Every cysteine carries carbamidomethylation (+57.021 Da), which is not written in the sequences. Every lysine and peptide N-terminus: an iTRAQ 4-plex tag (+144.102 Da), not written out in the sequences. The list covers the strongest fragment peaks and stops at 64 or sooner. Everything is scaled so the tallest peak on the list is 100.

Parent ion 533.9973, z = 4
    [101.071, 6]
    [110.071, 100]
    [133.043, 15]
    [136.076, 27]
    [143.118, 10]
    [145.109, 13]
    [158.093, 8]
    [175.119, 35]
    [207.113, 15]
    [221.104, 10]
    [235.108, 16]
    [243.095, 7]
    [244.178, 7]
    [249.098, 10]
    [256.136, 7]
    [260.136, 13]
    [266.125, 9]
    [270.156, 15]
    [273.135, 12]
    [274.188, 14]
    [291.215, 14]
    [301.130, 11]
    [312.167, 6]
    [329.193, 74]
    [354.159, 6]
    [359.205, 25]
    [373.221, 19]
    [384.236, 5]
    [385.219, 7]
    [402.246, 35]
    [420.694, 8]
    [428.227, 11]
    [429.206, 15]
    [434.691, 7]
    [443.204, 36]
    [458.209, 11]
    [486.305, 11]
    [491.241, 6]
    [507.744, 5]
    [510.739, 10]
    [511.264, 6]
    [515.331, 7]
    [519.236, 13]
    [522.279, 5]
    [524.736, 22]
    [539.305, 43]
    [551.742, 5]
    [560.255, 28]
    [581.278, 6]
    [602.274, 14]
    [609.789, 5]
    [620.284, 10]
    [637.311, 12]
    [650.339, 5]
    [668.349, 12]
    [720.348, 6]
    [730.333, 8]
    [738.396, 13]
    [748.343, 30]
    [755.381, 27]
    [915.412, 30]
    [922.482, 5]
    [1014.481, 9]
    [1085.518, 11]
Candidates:
#1 VDCTQHYAVCSEHQVR	99%
Mods: only the fixed ones
Bond coverage: 15 of 15
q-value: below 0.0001
Protein: Thioredoxin domain-containing protein 5 (Txndc5, Q91W90)
Residues: 231-246
Organism: Mus musculus
Peak labels: 101.071 [imm Q], 110.071 [imm H], 133.043 [imm C(cam)], 136.076 [imm Y], 145.109 [intact tag], 158.093 [y1-NH3+], 175.119 [y1+], 207.113 [internal YA-CO], 235.108 [internal YA], 244.178 [b1+], 266.125 [internal QH], 270.156 [y4++], 273.135 [internal HY-CO], 274.188 [y2+], 301.130 [internal HY], 359.205 [b2+], 384.236 [y3-H2O+], 385.219 [y3-NH3+], 402.246 [y3+], 434.691 [b6-NH3++], 443.204 [b6++], 458.209 [y7++], 491.241 [a3+], 507.744 [y8++], 519.236 [b3+], 522.279 [y4-NH3+], 524.736 [b7++], 539.305 [y4+], 551.742 [b8-NH3++], 560.255 [b8++], 602.274 [b4-H2O+], 609.789 [b9++], 620.284 [b4+], 650.339 [y5-H2O+], 668.349 [y5+], 720.348 [a5+], 730.333 [b5-H2O+], 748.343 [b5+], 755.381 [y6+], 915.412 [y7+], 1014.481 [y8+], 1085.518 [y9+]

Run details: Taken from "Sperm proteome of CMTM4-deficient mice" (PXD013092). The specimen is from Mus musculus. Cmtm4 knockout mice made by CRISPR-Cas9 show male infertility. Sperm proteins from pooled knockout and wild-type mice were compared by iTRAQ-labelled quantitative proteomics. Experimental condition: material: sperm; itraq mix: Cmtm4 knockout and wild type. The sample was digested using trypsin. The data come from Q Exactive.